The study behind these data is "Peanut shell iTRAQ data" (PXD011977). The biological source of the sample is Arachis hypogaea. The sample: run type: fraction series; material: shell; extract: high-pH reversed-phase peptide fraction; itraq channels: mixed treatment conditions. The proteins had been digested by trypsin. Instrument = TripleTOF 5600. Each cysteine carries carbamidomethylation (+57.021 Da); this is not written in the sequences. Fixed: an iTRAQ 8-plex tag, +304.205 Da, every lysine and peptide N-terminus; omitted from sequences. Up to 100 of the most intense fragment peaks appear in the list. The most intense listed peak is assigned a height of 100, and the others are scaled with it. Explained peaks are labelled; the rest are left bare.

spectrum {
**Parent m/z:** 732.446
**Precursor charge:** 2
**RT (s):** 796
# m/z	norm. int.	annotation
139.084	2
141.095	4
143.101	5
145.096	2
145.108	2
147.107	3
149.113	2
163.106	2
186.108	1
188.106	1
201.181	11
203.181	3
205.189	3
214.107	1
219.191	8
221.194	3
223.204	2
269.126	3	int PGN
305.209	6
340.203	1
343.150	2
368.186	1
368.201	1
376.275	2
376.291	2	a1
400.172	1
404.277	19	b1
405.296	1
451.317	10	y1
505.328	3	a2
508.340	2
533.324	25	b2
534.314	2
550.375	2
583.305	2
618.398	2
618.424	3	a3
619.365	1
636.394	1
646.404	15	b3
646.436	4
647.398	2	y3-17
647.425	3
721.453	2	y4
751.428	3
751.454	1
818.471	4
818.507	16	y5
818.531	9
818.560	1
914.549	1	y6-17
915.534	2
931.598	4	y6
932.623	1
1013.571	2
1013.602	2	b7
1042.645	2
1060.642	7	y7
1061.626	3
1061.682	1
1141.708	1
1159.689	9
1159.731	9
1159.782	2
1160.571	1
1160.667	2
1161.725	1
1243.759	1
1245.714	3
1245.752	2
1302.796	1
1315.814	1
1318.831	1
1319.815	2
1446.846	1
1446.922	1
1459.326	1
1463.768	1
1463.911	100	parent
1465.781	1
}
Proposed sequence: VELPGNVK (very strong)
Mods: only the fixed ones; Chemical formula: C52[13C]14H114N16[15N]2O18; Theoretical neutral mass: 1462.8969 Da; Bonds covered: 5 of 7; Protein: Elongation factor Tu (Ahy_B06g080075, A0A444YGW9); Position in protein: 402-409; Residues whose order the peaks leave open: G5-V7